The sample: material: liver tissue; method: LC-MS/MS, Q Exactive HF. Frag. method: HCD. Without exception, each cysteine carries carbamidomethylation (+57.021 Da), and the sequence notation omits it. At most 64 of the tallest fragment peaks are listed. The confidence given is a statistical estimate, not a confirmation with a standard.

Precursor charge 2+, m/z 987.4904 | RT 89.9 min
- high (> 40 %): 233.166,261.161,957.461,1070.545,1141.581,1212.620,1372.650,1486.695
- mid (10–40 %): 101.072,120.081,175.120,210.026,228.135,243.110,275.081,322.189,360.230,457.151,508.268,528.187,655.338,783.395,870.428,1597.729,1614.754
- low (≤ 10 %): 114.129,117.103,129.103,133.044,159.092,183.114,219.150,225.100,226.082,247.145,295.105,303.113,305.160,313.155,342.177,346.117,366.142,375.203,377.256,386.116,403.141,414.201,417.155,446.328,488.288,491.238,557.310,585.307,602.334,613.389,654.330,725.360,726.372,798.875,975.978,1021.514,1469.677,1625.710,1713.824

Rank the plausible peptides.
- LFVQNCAALSSGAFWFR (confidence 99%)

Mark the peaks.
101.072 = Q immonium; 120.081 = F immonium; 133.044 = C(cam) immonium; 159.092 = W immonium; 175.120 = y1; 219.150 = internal-FV-CO; 228.135 = internal-VQ; 233.166 = a2; 243.110 = internal-QN; 247.145 = internal-FV; 261.161 = b2; 275.081 = internal-NC; 303.113 = internal-CAA; 305.160 = y2-NH3; 322.189 = y2; 342.177 = internal-VQN; 346.117 = internal-NCA; 360.230 = b3; 375.203 = internal-FVQ; 403.141 = internal-QNC; 417.155 = internal-NCAA; 488.288 = b4; 491.238 = y3-NH3; 508.268 = y3; 585.307 = b5-NH3; 602.334 = b5; 655.338 = y4; 726.372 = y5; 783.395 = y6; 798.875 = y14-H2O²⁺; 870.428 = y7; 957.461 = y8; 1070.545 = y9; 1141.581 = y10; 1212.620 = y11; 1372.650 = y12; 1469.677 = y13-NH3; 1486.695 = y13; 1597.729 = y14-NH3; 1614.754 = y14; 1713.824 = y15

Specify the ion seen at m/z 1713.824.
m/z 1713.824 is y15: the last 15 residues (VQNCAALSSGAFWFR), charge 1+.

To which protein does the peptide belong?
Microfibril-associated glycoprotein 4 (MFAP4, P55083), residues 194 to 210.

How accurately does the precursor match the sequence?
The calculated m/z equals 987.4882; accordingly, the error equals +2.3 ppm.